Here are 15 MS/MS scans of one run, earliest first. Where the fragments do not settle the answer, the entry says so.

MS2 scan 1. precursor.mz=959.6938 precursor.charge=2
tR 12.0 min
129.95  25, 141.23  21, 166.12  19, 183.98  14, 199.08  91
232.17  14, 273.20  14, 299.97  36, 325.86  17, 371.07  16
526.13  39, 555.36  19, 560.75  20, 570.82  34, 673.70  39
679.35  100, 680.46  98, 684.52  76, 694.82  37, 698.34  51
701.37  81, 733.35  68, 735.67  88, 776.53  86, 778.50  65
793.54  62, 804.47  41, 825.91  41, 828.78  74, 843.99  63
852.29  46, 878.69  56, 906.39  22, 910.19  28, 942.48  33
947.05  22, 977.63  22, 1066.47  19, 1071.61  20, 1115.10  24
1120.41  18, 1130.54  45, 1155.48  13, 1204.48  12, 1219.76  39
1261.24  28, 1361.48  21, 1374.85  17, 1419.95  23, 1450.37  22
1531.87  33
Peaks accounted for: none made
First choice: unassigned

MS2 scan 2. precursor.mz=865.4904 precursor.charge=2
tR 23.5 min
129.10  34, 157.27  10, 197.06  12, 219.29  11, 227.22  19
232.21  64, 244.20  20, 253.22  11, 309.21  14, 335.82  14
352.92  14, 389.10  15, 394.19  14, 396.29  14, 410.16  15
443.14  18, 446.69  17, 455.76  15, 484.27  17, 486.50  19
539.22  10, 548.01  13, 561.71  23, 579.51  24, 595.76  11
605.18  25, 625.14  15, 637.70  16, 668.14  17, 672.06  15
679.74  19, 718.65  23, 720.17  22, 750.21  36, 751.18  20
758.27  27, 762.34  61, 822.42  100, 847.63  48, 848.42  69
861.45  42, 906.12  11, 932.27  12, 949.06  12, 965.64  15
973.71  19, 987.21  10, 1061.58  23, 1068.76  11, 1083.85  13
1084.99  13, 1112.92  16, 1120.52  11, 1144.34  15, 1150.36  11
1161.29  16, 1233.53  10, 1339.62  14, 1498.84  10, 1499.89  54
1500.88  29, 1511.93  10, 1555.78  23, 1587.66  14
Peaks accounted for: none made
First choice: unassigned

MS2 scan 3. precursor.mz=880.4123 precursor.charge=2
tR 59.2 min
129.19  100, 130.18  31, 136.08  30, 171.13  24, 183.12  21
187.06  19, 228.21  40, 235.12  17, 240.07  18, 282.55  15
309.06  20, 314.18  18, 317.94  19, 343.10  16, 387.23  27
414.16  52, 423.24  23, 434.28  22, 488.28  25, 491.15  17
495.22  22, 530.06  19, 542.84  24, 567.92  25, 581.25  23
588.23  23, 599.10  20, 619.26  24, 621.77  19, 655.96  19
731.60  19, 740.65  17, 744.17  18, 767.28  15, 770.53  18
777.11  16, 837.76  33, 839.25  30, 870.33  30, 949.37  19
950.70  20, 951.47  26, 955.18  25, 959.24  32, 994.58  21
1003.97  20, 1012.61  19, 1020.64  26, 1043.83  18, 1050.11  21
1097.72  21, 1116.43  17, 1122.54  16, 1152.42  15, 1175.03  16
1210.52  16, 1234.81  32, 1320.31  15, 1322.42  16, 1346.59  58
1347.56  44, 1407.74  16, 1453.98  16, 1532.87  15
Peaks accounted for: [(581.25, "y5+"), (744.17, "y6+"), (1346.59, "y11+"), (228.21, "b2+"), (414.16, "b3+"), (129.19, "y1-H2O+"), (136.08, "imm. Y"), (1347.56, "y11+ iso1")]
First choice: VKWPNDIYYGDMMK
Conf.: medium, 75%
Close rivals: anything else - very low, 25%

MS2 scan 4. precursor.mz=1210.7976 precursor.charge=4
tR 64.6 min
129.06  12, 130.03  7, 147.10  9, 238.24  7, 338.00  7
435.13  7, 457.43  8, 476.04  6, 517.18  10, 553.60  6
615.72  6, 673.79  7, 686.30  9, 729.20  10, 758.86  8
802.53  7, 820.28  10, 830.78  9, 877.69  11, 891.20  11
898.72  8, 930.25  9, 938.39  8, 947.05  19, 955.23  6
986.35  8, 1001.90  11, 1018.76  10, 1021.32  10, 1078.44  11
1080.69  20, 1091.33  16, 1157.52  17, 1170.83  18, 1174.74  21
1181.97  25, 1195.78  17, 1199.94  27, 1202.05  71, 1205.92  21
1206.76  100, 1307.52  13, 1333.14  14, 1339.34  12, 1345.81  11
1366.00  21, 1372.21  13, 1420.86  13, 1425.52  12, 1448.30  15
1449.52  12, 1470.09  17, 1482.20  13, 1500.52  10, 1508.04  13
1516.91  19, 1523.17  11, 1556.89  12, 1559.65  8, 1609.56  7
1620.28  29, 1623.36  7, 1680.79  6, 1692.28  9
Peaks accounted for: none made
First choice: unknown

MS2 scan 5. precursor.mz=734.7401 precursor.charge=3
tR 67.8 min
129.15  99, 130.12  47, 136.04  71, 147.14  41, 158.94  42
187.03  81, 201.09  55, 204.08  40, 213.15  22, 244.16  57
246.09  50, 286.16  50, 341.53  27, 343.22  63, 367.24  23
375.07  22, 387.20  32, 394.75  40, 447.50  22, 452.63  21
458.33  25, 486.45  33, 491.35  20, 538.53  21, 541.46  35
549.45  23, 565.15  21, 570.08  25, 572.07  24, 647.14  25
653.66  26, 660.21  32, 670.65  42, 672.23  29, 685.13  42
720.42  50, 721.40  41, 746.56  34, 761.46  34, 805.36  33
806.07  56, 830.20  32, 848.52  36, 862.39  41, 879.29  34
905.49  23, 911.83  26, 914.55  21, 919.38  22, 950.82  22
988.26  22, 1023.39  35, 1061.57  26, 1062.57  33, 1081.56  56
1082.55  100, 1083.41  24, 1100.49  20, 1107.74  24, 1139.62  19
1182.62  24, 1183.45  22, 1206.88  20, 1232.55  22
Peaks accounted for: [(147.14, "y1+"), (204.08, "y2+"), (367.24, "y3+"), (486.45, "y9++"), (1023.39, "y20++"), (660.21, "b6+"), (761.46, "b7+"), (1061.57, "b10+"), (685.13, "b13++"), (720.42, "b14++"), (805.36, "b16++"), (862.39, "b17++"), (129.15, "a1+ or y1-H2O+"), (136.04, "imm. Y")]
First choice: RVALGYTQGDIGHALGILYGK
Conf.: fairly high, 95%
Close rivals: nothing close
Monoisotopic mass: 2201.1957 Da; Precursor mass error: +1.3 ppm; Cleavages seen: 12 of 20

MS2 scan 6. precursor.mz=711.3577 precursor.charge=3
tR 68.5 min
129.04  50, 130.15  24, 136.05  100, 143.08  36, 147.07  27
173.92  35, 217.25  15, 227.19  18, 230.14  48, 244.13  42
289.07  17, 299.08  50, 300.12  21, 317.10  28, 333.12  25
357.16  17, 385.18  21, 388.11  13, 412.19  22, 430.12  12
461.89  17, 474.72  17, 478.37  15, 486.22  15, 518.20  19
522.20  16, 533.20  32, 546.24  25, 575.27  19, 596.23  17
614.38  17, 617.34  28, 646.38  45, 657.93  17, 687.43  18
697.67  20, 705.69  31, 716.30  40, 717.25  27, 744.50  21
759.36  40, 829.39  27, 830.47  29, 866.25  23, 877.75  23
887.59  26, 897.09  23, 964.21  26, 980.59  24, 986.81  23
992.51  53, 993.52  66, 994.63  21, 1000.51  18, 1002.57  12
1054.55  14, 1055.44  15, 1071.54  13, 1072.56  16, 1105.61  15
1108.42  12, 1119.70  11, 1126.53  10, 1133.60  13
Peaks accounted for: none made
First choice: not identified

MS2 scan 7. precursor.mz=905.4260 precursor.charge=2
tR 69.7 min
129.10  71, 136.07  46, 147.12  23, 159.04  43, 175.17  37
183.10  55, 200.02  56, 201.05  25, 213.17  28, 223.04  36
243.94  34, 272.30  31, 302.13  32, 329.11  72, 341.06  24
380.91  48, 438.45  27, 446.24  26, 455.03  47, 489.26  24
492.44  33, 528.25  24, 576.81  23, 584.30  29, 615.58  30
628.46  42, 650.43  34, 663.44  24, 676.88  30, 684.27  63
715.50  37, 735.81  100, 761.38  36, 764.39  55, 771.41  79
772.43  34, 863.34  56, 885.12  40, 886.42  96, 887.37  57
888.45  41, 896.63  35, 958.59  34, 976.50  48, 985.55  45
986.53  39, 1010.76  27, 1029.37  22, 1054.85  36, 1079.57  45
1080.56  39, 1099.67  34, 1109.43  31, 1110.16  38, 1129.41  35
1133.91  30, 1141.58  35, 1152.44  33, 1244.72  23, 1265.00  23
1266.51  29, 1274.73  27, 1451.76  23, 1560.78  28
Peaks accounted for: [(175.17, "y1+"), (446.24, "y4+"), (650.43, "y6+"), (764.39, "y7+"), (863.34, "y8+"), (976.50, "y9+"), (489.26, "y9++"), (1079.57, "y10+"), (302.13, "b3+"), (528.25, "b5-NH3+"), (584.30, "b6-H2O+"), (1029.37, "b10-NH3+"), (1560.78, "b15-H2O+"), (159.04, "a2+"), (896.63, "p-H2O++"), (1080.56, "y10+ iso1")]
First choice: SVDENGECIVNGFTIGR
Conf.: high, 99%
Close rivals: nothing close
Monoisotopic mass: 1808.8363 Da; Precursor mass error: +0.6 ppm; Cleavages seen: 8 of 16

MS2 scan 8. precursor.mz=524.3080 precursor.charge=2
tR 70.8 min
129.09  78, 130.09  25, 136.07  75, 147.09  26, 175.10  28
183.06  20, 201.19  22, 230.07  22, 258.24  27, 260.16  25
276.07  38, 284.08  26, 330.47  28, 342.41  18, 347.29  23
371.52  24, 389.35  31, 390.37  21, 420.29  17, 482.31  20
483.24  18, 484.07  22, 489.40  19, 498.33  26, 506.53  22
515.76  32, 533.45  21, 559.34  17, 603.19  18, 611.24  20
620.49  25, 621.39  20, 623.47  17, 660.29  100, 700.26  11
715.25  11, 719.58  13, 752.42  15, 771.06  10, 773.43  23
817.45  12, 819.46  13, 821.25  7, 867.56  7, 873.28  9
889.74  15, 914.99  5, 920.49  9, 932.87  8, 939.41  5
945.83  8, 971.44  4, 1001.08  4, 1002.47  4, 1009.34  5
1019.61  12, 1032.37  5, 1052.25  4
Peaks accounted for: none made
First choice: unknown

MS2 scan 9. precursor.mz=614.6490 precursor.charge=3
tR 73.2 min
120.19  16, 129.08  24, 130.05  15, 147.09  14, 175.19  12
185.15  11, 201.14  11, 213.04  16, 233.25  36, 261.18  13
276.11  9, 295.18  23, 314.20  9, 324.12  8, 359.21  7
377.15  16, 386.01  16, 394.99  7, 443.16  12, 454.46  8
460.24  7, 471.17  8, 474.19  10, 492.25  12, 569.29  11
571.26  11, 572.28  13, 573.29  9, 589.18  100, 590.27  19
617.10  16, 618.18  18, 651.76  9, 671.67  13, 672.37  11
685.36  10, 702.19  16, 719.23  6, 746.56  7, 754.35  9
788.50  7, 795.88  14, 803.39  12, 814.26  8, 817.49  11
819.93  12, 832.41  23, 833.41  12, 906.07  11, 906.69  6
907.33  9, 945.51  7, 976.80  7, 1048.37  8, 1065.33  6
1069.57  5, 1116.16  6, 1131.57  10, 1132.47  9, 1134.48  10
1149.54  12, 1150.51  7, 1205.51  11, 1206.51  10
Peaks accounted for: [(147.09, "y1+"), (788.50, "y6+"), (394.99, "y6++"), (589.18, "b4+"), (702.19, "b5+"), (803.39, "b6+"), (471.17, "b7++"), (314.20, "b7+++"), (572.28, "b4-NH3+"), (129.08, "a1+ or y1-H2O+"), (685.36, "b11++ or b5-NH3+"), (120.19, "imm. F"), (590.27, "b4+ iso1")]
First choice: RWFVLTHNSLDYYK
Conf.: medium, 80%
Close rivals: anything else - very low, 20%

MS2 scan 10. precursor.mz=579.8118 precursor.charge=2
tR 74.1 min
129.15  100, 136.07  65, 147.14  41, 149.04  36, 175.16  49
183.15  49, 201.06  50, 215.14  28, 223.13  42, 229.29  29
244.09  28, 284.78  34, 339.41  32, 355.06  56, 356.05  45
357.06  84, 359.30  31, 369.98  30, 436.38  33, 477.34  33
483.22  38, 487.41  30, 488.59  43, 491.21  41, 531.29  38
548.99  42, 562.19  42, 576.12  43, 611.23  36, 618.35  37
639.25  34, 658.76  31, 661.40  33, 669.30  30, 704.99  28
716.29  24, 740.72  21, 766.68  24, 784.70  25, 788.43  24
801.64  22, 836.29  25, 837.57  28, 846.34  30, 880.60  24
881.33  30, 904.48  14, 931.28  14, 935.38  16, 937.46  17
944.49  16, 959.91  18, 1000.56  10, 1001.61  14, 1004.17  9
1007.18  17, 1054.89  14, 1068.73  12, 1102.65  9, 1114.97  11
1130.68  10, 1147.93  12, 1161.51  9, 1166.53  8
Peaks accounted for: none made
First choice: unassigned

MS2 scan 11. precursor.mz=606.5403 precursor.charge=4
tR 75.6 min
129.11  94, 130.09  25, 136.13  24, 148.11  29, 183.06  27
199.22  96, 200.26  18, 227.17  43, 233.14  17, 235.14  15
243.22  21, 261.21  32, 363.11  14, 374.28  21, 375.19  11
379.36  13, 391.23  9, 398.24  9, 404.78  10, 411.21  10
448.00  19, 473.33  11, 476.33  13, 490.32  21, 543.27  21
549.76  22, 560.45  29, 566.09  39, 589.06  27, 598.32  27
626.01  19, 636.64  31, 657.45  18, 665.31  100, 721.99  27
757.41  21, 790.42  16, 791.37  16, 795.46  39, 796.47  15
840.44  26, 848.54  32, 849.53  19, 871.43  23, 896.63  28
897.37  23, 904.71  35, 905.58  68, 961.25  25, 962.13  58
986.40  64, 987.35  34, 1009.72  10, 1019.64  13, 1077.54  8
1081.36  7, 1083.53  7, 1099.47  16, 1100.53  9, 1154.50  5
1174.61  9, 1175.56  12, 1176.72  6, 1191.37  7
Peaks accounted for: none made
First choice: unidentified

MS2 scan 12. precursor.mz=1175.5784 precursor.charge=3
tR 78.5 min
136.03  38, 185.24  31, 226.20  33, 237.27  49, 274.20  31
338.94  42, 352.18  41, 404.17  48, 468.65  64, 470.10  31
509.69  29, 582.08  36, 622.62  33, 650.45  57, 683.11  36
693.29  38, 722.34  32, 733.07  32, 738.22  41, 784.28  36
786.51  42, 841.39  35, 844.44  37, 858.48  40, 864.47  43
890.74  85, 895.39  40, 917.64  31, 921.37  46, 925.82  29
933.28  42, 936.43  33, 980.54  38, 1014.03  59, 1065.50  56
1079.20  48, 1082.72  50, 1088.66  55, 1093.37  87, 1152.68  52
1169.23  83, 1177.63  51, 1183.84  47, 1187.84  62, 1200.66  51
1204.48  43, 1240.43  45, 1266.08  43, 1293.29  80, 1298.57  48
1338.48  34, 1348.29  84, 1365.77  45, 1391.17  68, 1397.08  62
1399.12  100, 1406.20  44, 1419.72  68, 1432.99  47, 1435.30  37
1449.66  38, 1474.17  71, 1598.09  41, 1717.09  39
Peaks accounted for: none made
First choice: none found

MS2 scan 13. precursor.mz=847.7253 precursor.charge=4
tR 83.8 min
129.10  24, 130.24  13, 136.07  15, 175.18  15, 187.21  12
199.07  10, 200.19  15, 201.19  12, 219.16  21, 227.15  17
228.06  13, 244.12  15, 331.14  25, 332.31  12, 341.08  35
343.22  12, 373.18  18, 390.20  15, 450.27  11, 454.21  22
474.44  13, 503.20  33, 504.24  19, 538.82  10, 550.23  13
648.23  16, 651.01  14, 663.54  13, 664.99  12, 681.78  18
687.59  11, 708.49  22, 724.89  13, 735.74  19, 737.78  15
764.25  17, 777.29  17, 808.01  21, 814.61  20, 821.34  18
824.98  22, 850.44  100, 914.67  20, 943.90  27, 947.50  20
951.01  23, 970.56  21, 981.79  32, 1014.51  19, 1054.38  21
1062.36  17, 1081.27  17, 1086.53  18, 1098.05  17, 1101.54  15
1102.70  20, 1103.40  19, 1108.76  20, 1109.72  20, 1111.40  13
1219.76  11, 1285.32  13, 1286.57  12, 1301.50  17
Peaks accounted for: none made
First choice: no confident match

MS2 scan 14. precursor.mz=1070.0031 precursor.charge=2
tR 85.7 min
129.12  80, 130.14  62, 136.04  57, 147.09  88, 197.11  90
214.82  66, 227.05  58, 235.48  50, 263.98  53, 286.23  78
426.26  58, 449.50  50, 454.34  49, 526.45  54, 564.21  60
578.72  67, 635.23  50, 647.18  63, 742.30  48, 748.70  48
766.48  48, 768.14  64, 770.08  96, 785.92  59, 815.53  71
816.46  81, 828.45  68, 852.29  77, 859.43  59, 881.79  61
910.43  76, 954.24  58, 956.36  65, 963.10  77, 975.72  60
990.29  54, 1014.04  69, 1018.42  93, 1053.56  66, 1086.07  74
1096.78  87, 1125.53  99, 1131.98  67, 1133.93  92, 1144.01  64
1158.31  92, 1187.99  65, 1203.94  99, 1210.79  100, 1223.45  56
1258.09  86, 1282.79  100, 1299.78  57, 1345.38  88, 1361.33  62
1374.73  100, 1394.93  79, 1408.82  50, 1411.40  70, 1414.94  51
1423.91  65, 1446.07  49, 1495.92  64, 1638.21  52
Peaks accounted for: none made
First choice: no confident match

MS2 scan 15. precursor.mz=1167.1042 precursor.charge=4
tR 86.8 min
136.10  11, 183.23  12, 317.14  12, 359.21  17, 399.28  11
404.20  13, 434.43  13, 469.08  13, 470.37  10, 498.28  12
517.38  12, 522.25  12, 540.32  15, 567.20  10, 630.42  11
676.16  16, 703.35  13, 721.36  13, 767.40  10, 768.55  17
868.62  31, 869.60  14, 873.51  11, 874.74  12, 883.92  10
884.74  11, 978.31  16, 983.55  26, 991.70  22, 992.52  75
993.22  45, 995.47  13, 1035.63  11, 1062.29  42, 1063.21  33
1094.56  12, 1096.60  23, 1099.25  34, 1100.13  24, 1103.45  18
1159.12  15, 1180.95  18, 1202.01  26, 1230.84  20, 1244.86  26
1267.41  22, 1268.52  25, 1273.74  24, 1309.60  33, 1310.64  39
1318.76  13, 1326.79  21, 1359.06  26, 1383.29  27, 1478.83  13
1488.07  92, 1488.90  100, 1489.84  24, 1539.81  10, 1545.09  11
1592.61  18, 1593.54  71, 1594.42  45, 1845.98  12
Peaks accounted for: none made
First choice: unknown

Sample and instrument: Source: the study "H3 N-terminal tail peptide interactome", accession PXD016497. The sample was prepared from Xenopus laevis. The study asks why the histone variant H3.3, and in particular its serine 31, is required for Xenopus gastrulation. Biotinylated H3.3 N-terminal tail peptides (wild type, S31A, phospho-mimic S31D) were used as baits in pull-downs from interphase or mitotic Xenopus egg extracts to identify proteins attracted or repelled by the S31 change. Experimental condition: material: egg extract; extract: biotinylated H3.3 N-terminal tail peptide pull-down, streptavidin beads. For digestion, trypsin was used. Acquired on Orbitrap Fusion with HCD. MS2 resolution: low (0.5 m/z tolerance).